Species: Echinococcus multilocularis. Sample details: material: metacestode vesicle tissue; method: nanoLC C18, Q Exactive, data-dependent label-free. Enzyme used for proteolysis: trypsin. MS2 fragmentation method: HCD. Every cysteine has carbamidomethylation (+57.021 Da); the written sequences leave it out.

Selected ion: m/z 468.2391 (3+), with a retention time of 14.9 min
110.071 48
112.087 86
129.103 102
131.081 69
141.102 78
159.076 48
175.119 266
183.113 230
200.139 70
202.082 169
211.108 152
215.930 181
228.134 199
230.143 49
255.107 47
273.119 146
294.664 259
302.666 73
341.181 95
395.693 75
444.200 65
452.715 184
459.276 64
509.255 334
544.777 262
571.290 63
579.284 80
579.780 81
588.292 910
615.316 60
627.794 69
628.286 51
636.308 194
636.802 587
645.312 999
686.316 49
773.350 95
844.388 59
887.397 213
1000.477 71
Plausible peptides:
* INSAINSDEQRR (confidence 0.99)
PTMs: none; Chemical formula: C55H95N21O22; Calculated mass: 1401.6961 Da; Backbone bonds with an ion: 9 of 11; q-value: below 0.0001; Order not fixed by the main ion series: S7-D8, Q10-R11
Explained peaks:
112.09	immonium R-NH3
131.08	int(SA-CO)
159.08	int(SA)
175.12	y1+
200.14	a2+
202.08	int(NS)
211.11	b2-NH3+
228.13	b2+
230.14	y3++
255.11	int(NSA-H2O)
273.12	int(NSA)
294.66	y4++
395.69	y6++
444.20	y7-NH3++
452.72	y7++
459.28	y3+
509.26	y8++
544.78	y9++
571.29	y4-NH3+
579.28	y10-H2O++
579.78	y10-NH3++
588.29	y10++
636.31	y11-H2O++
636.80	y11-NH3++
645.31	y11++
686.32	y5-NH3+
773.35	y6-NH3+
887.40	y7-NH3+
1000.48	y8-NH3+